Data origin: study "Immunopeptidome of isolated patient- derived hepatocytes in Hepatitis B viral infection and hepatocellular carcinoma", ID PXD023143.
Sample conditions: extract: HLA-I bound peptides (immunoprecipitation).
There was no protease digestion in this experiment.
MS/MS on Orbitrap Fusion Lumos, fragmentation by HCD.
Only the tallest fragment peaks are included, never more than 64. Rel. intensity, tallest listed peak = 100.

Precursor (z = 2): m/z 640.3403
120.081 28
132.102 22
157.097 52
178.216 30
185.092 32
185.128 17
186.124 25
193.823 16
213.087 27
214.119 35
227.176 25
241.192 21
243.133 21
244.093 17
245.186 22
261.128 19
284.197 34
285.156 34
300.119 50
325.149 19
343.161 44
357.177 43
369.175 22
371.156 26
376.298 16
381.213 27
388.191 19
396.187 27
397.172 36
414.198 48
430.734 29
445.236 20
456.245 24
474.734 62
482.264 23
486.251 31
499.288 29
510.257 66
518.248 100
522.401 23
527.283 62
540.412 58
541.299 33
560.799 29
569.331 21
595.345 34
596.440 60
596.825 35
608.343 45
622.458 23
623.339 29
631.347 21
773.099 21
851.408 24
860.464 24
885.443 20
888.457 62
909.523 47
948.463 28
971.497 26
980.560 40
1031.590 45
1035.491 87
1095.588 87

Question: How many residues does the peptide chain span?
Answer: 11 residues long.

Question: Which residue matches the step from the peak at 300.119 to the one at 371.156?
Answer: The gap amounts to 71.037; the matching residue is alanine (A) at residue mass 71.037.

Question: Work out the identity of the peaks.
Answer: 518.248 (b9²⁺) | 1095.588 (y9) | 1035.491 (b9) | 888.457 (b8) | 157.097 (a2) | 300.119 (b3) | 909.523 (y7) | 608.343 (precursor-CH4SO²⁺) | 1031.590 (y9-CH4SO) | 343.161 (a4) | 980.560 (y8) | 596.825 (y10²⁺) | 185.092 (b2) | 120.081 (immonium F) | 371.156 (b4) | 971.497 (b9-CH4SO) | 227.176 (y2-H2O) | 860.464 (a8) | 132.102 (y1) | 245.186 (y2) | 388.191 (b7²⁺)

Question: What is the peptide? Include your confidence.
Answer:
1) SPDAFRTLM[Oxidation]LL, probability 99%